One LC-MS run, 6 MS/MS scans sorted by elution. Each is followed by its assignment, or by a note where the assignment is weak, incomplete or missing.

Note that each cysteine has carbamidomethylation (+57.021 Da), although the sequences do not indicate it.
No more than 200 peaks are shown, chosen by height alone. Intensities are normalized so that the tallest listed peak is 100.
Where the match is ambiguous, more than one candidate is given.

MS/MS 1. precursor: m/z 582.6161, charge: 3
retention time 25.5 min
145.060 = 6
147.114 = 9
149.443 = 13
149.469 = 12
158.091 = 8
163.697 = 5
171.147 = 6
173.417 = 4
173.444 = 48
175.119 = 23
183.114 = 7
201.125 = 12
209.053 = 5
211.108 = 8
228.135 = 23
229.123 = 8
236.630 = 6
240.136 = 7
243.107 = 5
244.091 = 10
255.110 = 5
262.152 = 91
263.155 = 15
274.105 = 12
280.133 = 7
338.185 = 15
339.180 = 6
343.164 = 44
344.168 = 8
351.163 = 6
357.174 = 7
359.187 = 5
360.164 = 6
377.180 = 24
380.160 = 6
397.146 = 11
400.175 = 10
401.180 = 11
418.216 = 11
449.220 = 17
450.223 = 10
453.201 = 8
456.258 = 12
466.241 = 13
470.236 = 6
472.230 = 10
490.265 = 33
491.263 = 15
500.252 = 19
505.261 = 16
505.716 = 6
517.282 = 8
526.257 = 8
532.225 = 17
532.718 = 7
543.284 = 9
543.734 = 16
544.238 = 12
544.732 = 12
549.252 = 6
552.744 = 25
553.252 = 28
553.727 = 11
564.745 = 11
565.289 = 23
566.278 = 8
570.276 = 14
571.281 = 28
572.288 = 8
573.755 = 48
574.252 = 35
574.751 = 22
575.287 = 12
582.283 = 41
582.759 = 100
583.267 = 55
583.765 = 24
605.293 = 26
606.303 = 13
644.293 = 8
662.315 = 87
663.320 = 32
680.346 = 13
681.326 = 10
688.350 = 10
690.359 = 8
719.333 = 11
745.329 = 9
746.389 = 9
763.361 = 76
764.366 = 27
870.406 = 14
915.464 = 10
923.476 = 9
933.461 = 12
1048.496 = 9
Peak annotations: 175.12 -> y1 +R; 262.15 -> y2 +S; 377.18 -> y3 +D; 490.27 -> y4 +I; 605.29 -> y5 +D; 662.32 -> y6 +G; 763.36 -> y7 +T; 933.46 -> y9 +GL; 1048.50 -> y10 +N(deam); 228.14 -> b2 +VQ; 343.16 -> b3 +D; 870.41 -> b8; 158.09 -> y1-NH3; 236.63 -> y4-H2O++; 915.46 -> y9-H2O; 211.11 -> b2-NH3; 680.35 -> b6-H2O; 681.33 -> b6-NH3; 274.11 -> internal-TGD; 263.16 -> y2 isotope; 344.17 -> b3 isotope; 663.32 -> y6 isotope; 764.37 -> y7 isotope
Assignment: VQDLNQN(deam)GLTGDIDSR
Chance of being right: 0.85
Other contenders: none of these (0.15)
Modifications: deamidation on N7 | Calculated monoisotopic mass: 1744.8228 Da | Precursor error: +2.1 ppm | Cleavages seen: 12 of 15 | Protein match: Outer membrane protein transport protein, Ompp1/FadL/TodX family (HMPREF0397_0080, D5RA45)

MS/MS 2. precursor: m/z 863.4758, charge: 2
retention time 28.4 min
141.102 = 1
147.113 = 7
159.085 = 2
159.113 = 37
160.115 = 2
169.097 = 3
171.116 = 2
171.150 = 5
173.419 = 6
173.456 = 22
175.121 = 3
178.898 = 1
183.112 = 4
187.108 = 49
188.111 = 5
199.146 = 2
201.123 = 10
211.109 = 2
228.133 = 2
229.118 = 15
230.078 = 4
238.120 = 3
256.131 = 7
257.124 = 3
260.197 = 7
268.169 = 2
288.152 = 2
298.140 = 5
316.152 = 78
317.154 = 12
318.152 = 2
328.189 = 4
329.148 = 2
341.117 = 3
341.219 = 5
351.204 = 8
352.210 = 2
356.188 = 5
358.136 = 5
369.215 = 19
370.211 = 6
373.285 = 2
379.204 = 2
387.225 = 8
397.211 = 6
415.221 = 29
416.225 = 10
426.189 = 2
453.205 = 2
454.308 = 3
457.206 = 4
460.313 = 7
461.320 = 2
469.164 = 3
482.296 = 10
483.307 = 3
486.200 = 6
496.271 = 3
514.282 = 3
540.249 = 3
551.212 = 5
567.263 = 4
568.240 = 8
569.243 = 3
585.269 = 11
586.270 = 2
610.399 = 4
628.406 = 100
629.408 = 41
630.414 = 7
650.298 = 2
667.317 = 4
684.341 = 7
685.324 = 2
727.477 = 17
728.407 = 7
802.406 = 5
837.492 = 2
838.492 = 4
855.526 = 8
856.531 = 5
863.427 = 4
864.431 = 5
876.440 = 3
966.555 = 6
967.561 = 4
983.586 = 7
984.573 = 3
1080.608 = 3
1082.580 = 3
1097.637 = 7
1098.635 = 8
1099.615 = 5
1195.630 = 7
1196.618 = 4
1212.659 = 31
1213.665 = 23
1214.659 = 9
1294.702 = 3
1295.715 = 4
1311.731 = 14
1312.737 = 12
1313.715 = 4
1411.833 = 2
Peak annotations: 147.11 -> y1 +K; 260.20 -> y2 +I; 373.29 -> y3 +L; 460.31 -> y4 +S; 628.41 -> y6 +PA; 727.48 -> y7 +V; 855.53 -> y8 +Q; 983.59 -> y9 +Q; 1097.64 -> y10 +N; 1212.66 -> y11 +N(deam); 1311.73 -> y12 +V; 187.11 -> b2 +SV; 316.15 -> b3 +E; 415.22 -> b4 +V; 514.28 -> b5 +V; 610.40 -> y6-H2O; 838.49 -> y8-NH3; 966.56 -> y9-NH3; 1080.61 -> y10-NH3; 1195.63 -> y11-NH3; 1294.70 -> y12-NH3; 169.10 -> b2-H2O; 298.14 -> b3-H2O; 397.21 -> b4-H2O; 496.27 -> b5-H2O; 159.11 -> a2; 288.15 -> a3; 387.23 -> a4; 171.15 -> internal-VV-CO; 183.11 -> internal-SL-H2O; 199.15 -> internal-VV; 201.12 -> internal-SL; 211.11 -> internal-VE-H2O; 228.13 -> internal-QV; 229.12 -> internal-VE; 230.08 -> internal-N(deam)N; 238.12 -> internal-PAS-H2O; 256.13 -> internal-PAS; 257.12 -> internal-QQ; 328.19 -> internal-VEV; 329.15 -> internal-VN(deam)N; 358.14 -> internal-N(deam)NQ; 369.22 -> internal-PASL; 457.21 -> internal-VN(deam)NQ; 482.30 -> internal-PASLI; 160.12 -> a2 isotope; 188.11 -> b2 isotope; 317.15 -> b3 isotope; 416.23 -> b4 isotope; 461.32 -> y4 isotope; 629.41 -> y6 isotope; 630.41 -> y6 2nd isotope; 856.53 -> y8 isotope; 967.56 -> y9-NH3 isotope; 1098.64 -> y10 isotope; 1213.67 -> y11 isotope; 1214.66 -> y11 2nd isotope; 1295.72 -> y12-NH3 isotope; 1312.74 -> y12 isotope
Assignment: SVEVVN(deam)NQQVPASLIK
Chance of being right: 0.65
Other contenders: SVEVVNN(deam)QQVPASLIK (0.30)
Protein match: Outer membrane protein, OMP85 family (HMPREF0397_1768, D5REY3)

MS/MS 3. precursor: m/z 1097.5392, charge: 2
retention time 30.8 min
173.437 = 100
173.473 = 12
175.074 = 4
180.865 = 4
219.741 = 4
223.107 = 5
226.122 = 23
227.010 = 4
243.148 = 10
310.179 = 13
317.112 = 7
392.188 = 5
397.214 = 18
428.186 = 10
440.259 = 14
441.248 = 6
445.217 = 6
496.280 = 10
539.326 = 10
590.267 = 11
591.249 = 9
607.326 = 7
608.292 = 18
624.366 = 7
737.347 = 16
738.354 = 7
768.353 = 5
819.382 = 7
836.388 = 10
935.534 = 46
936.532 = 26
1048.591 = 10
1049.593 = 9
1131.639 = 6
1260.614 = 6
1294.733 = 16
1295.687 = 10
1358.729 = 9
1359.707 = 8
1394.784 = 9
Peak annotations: 310.18 -> y2 +YK; 397.21 -> y3 +S; 496.28 -> y4 +V; 935.53 -> y8; 1048.59 -> y9 +L; 1358.73 -> y11 +YM(ox); 317.11 -> b3 +DSN; 445.22 -> b4 +K; 836.39 -> b7 +YEV; 607.33 -> y5-NH3; 428.19 -> b4-NH3; 590.27 -> b5-H2O; 591.25 -> b5-NH3; 175.07 -> a2; 392.19 -> internal-YEV; 539.33 -> internal-PTLQV; 936.53 -> y8 isotope; 1049.59 -> y9 isotope
Assignment: DSNKYEVYM(ox)LPTLQVSYK
Chance of being right: 0.90
Modifications: oxidation on M9 | Calculated monoisotopic mass: 2193.0664 Da | Precursor error: -1.2 ppm | Cleavages seen: 8 of 17 | Protein match: Major outer membrane protein (HMPREF0397_1003, D5RCR8)

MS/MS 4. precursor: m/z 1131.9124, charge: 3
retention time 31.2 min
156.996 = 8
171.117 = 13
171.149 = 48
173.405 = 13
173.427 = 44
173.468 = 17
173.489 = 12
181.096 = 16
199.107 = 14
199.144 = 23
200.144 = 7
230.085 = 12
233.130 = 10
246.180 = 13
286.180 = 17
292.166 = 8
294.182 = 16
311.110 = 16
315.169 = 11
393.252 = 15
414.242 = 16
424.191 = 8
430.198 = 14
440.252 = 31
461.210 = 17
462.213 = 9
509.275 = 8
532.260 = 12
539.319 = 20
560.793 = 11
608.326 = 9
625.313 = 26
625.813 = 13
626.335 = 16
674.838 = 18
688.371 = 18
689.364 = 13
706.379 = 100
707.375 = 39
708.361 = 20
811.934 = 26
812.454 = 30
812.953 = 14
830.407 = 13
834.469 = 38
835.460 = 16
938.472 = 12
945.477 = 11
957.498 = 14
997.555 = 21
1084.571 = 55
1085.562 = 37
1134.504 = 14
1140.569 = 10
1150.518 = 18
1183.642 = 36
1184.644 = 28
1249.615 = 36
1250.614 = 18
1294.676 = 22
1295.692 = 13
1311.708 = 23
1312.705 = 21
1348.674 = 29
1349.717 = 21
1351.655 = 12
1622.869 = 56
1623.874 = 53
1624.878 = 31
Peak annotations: 246.18 -> y2 +VK; 393.25 -> y3 +F; 706.38 -> y6 +PTD; 834.47 -> y7 +K; 997.56 -> y8 +Y; 1084.57 -> y9 +S; 1183.64 -> y10 +V; 1311.71 -> y11 +Q; 1622.87 -> y14 +PTL; 811.93 -> y14++; 199.14 -> b2 +VV; 286.18 -> b3 +S; 957.50 -> b9; 560.79 -> b10++ +Y; 1249.62 -> b11 +E; 625.31 -> b11++; 1348.67 -> b12 +V; 674.84 -> b12++; 688.37 -> y6-H2O; 689.36 -> y6-NH3; 1294.68 -> y11-NH3; 171.15 -> a2; 181.10 -> internal-PT-H2O; 199.11 -> internal-PT; 292.17 -> internal-YK; 315.17 -> internal-AKD; 424.19 -> internal-YM(ox)L; 440.25 -> internal-PTLQ; 539.32 -> internal-PTLQV; 625.81 -> b11++ isotope; 1184.64 -> y10 isotope; 1250.61 -> b11 isotope; 1312.71 -> y11 isotope; 1623.87 -> y14 isotope; 1624.88 -> y14 2nd isotope
Assignment: VVSAKDSNK(fo)YEVYM(ox)LPTLQVSYKPTDFVK
Chance of being right: 0.65
Other contenders: VVSAK(fo)DSNKYEVYM(ox)LPTLQVSYKPTDFVK (0.15); VVSAKDS(fo)NKYEVYM(ox)LPTLQVSYKPTDFVK (0.05); none of these (0.15)
Protein match: Major outer membrane protein (HMPREF0397_1003, D5RCR8)

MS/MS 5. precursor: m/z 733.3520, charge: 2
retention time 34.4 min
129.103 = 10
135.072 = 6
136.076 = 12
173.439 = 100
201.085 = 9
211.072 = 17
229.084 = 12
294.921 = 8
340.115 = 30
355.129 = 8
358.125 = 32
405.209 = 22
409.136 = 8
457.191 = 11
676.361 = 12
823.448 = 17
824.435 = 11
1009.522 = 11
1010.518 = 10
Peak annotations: 405.21 -> y5; 676.36 -> y8 +SAI; 1009.52 -> y10 +WF; 229.08 -> b2 +(+26)-DS; 358.13 -> b3 +E; 457.19 -> b4 +V; 129.10 -> y1-H2O; 211.07 -> b2-H2O; 340.12 -> b3-H2O; 201.09 -> a2; 1010.52 -> y10 isotope
Assignment: (+26)-DSEVWFSAIGSGGK
Chance of being right: 0.35
Other contenders: none of these (0.65)

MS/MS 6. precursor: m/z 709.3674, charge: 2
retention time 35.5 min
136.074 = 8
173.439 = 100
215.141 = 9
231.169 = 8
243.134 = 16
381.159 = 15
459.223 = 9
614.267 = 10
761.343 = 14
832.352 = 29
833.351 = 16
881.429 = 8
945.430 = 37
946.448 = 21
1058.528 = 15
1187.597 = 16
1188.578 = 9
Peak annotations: 231.17 -> y2 +LV; 614.27 -> b6; 381.16 -> b7++ +M(ox); 832.35 -> b8 +A; 945.43 -> b9 +I; 1058.53 -> b10 +I; 1188.58 -> y11-H2O; 881.43 -> b9-CH4SO; 833.35 -> b8 isotope
Assignment: (+26)-KGDSAEM(ox)AIIELV
Chance of being right: 0.70
Other contenders: none of these (0.30)

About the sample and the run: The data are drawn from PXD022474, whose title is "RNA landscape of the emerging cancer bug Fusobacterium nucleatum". Origin (species): Fusobacterium nucleatum subsp. nucleatum ATCC 23726. Recorded for this sample: strain: ATCC 23726. Enzyme: trypsin. How were the spectra acquired? On Orbitrap Fusion, using HCD.